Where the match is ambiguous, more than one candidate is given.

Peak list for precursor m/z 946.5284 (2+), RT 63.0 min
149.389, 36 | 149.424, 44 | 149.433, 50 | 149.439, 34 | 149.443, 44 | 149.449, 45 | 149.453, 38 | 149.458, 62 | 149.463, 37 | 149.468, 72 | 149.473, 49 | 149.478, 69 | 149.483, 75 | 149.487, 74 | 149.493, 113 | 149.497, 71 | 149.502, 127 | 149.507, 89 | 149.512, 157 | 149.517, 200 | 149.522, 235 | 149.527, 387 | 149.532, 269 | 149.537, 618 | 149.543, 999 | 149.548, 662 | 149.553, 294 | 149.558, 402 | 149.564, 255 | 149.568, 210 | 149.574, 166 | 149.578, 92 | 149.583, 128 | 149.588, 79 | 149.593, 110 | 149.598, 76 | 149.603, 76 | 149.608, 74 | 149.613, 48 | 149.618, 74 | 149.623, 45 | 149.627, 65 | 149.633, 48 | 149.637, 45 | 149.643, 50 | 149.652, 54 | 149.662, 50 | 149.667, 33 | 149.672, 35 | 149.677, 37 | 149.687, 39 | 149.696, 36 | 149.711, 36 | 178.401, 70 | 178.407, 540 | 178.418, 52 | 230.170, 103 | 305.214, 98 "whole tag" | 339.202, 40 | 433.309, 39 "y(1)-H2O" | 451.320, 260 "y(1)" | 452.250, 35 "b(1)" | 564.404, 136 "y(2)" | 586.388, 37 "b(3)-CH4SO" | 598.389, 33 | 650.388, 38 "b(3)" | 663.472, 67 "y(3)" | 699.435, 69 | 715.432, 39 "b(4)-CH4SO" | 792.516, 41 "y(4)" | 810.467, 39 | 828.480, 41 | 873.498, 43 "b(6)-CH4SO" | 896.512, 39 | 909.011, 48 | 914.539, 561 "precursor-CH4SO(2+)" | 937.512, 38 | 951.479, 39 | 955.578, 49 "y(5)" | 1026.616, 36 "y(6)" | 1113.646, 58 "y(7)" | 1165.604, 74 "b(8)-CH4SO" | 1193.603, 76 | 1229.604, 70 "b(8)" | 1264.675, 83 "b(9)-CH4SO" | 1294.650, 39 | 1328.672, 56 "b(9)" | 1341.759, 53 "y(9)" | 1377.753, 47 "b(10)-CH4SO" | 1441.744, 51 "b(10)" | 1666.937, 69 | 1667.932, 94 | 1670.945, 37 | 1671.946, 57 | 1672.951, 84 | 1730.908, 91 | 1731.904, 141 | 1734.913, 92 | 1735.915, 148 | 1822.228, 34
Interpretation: (+304.21)-M(+15.99)VVESAYEVIK(+304.21) [90%]
Mods: a TMTpro tag on the N-terminus, oxidation on M1 and a TMTpro tag on K11
Formula: C73[13C]14H144N14[15N]4O25S
Bonds covered: 10 of 10
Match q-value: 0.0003
Protein's organism: Homo sapiens
Neutral mass: 1891.042 Da

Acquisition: Sample: Homo sapiens. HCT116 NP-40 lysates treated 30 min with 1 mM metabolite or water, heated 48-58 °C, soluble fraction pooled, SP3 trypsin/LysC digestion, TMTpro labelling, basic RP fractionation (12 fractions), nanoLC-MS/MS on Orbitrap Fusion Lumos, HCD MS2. Experimental condition: strain: HCT116; material: cell lysate; extract: soluble fraction after 48-58 °C heat gradient; multiplexed treatments: water control, O-acetyl-ADP-ribose, ADP-ribose, nicotinamide, NAD, AMP (1 mM each). The proteins were cleaved with trypsin. Acquisition details: instrument Orbitrap Fusion Lumos, fragmentation HCD.